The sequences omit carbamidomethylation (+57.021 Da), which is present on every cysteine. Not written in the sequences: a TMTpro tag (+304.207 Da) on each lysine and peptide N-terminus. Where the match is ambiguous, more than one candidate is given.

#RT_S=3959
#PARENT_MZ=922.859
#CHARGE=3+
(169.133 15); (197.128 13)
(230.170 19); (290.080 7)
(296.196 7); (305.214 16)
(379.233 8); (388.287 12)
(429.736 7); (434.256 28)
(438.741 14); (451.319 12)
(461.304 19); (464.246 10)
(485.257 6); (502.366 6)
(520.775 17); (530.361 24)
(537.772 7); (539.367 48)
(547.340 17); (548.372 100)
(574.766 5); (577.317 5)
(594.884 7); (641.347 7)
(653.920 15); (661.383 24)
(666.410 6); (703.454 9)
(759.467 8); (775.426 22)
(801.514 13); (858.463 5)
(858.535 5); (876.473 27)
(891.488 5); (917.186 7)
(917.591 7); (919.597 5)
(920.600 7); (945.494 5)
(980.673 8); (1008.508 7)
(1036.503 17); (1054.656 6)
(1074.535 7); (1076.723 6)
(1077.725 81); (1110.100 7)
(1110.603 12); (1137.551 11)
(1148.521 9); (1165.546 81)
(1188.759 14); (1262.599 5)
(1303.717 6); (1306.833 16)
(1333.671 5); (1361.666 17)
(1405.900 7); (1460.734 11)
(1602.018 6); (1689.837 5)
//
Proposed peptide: ELNNTCEPVVTQPKPK
Probability correct: 99%
Other candidates: n/a
Molecular formula: C103[13C]21H207N25[15N]6O36S
Theoretical neutral mass: 2765.5567 Da
Share of listed intensity explained: 78%
Backbone bonds with an ion: 14 of 15
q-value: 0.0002
Species: Homo sapiens
Precursor neutral mass: 2765.555 Da
Identified fragments: internal-PV-CO 169.133, internal-PV 197.128, internal-CE 290.080, internal-PVV 296.196, whole tag 305.214, b1 434.256, y1 451.319, y2-H2O 530.361, y4²⁺ 539.367, b2 547.340, y2 548.372, y5-NH3²⁺ 594.884, y6²⁺ 653.920, b3 661.383, y7²⁺ 703.454, internal-TQPK 759.467, b4 775.426, y9²⁺ 801.514, b5-H2O 858.463, b5 876.473, prec-NH3³⁺ 917.186, y3 980.673, a6 1008.508, b6 1036.503, y4 1077.725, b14²⁺ 1110.100, b14²⁺ 13C 1110.603, a7 1137.551, b7-NH3 1148.521, b7 1165.546, y5-NH3 1188.759, b8 1262.599, y6 1306.833, a9 1333.671, b9 1361.666, y7 1405.900, b10 1460.734, y9 1602.018, b12 1689.837

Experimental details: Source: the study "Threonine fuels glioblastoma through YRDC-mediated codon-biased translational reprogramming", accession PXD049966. Taxonomy: Homo sapiens. Sample conditions: strain: GSC456; material: glioblastoma stem cells; health: glioblastoma; fraction: 04. Proteolysis: trypsin. Acquisition: HCD on Orbitrap Fusion Lumos.